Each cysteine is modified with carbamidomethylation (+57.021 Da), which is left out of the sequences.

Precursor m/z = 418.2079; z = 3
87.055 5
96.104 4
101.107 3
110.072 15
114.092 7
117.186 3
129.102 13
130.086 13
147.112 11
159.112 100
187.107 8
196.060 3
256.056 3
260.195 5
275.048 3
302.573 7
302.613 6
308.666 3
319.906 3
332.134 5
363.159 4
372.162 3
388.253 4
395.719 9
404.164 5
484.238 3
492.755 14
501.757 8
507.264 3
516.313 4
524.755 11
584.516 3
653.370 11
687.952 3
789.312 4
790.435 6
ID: SVEM[Oxidation]HHQQLK
Certainty: 0.99
Formula: C52H85N17O17S
Theoretical neutral mass: 1251.6030 Da
Mass error: -0.9 ppm
Neutral mass: 1251.602 Da
Order taken from the database: S1-V2, E3-M4
Matched peaks: 101.11 -> imm. K; 110.07 -> imm. H; 129.10 -> y1-H2O; 130.09 -> y1-NH3; 147.11 -> y1; 159.11 -> a2; 187.11 -> b2; 260.20 -> y2; 388.25 -> y3; 395.72 -> y6^2; 507.26 -> int(HQQL); 516.31 -> y4; 524.76 -> y8-H2O^2; 653.37 -> y5; 790.44 -> y6

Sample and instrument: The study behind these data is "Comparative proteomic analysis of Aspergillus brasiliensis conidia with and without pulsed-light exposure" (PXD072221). Species of origin: Aspergillus brasiliensis CBS 101740. Sample details: strain: CBS 101740; material: conidia; treatment: untreated control; dose: 0 J/cm2. Proteins were cut into peptides with trypsin. Data acquired on Q Exactive HF.